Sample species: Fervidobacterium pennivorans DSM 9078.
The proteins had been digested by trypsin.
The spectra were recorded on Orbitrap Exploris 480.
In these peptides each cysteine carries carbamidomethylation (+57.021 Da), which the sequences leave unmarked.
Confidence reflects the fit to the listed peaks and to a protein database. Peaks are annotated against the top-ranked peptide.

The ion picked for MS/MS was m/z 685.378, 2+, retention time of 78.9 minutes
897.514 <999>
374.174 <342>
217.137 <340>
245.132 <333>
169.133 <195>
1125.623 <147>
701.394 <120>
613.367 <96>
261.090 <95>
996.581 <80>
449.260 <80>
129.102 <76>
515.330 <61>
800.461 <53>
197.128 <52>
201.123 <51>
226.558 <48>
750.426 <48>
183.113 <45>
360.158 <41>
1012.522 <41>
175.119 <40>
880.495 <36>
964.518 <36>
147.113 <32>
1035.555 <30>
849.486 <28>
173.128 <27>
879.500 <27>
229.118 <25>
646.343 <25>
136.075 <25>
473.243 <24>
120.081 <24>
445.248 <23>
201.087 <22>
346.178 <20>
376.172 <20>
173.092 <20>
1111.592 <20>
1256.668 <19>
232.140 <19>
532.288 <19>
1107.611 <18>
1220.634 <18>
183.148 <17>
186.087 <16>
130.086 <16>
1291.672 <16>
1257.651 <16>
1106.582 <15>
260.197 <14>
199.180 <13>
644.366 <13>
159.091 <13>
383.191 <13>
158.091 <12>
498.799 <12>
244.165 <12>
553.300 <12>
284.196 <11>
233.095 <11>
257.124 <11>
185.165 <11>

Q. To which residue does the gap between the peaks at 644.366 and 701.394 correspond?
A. A residue mass of 57.021, that of glycine (G), matches the observed gap of 57.028.

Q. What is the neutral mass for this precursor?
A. The expression (m/z − 1.00728) × 2 evaluates to 1368.741 Da.

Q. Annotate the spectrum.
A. 175.119 (y1 +R) | 232.140 (y2 +G) | 515.330 (y5 +GLL) | 644.366 (y6 +E) | 701.394 (y7 +G) | 800.461 (y8 +V) | 897.514 (y9 +P) | 449.260 (y9^2) | 996.581 (y10 +V) | 498.799 (y10^2) | 1125.623 (y11 +E) | 1256.668 (y12 +M) | 245.132 (b2 +IM) | 374.174 (b3 +E) | 473.243 (b4 +V) | 158.091 (y1-17) | 879.500 (y9-18) | 880.495 (y9-17) | 1107.611 (y11-18) | 217.137 (a2) | 346.178 (a3) | 445.248 (a4) | 169.133 (int. VP-28) | 197.128 (int. VP) | 201.123 (int. EV-28) | 229.118 (int. EV) | 233.095 (int. ME-28) | 261.090 (int. ME) | 284.196 (int. GLL) | 360.158 (int. MEV) | 383.191 (int. PVGE) | 553.300 (int. PVGEGL)

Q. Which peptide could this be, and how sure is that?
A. IMEVPVGEGLLGR
ID confidence: very high
Runners-up: n/a

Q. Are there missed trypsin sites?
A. It has none.

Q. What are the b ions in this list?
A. b2, b3 and b4.